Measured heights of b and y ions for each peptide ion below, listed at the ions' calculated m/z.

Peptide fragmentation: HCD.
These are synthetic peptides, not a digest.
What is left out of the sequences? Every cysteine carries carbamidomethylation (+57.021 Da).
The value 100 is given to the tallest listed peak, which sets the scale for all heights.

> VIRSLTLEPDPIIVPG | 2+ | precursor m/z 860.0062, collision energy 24
173.092 100 y2
213.160 1 b2
272.160 25 y3
369.261 2 b3
385.245 1 y4
456.779 1 b8²⁺
562.819 3 b10²⁺
569.377 2 b5
595.381 2 y6
611.346 24 b11²⁺
667.888 61 b12²⁺
670.425 2 b6
724.430 72 b13²⁺
773.964 42 b14²⁺
783.509 9 b7
807.461 3 y8
822.490 1 b15²⁺
912.551 20 b8
936.504 1 y9
1009.604 1 b9
1049.588 1 y10
1124.631 17 b10
1221.684 1 b11
1334.768 15 b12
1447.852 20 b13
1546.920 46 b14

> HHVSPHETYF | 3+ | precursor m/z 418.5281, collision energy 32
138.066 2 b2²⁺
166.086 100 y1
275.125 41 b2
279.643 10 b5²⁺
348.172 66 b6²⁺
374.194 8 b3
412.694 69 b7²⁺
461.226 11 b4
463.217 40 b8²⁺
558.278 10 b5
695.337 9 b6

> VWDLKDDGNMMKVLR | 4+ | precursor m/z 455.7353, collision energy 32
175.119 82 y1
288.203 30 y2
387.271 67 y3
436.225 29 y11³⁺
473.920 29 y12³⁺
474.760 44 y8²⁺
512.262 36 y13³⁺
515.366 100 y4
532.273 39 y9²⁺
574.289 48 y14³⁺
589.786 87 y10²⁺
646.407 61 y5
653.834 85 y11²⁺
710.376 41 y12²⁺
767.889 34 y13²⁺
777.447 30 y6
948.512 12 y8
1063.539 14 y9
1178.566 29 y10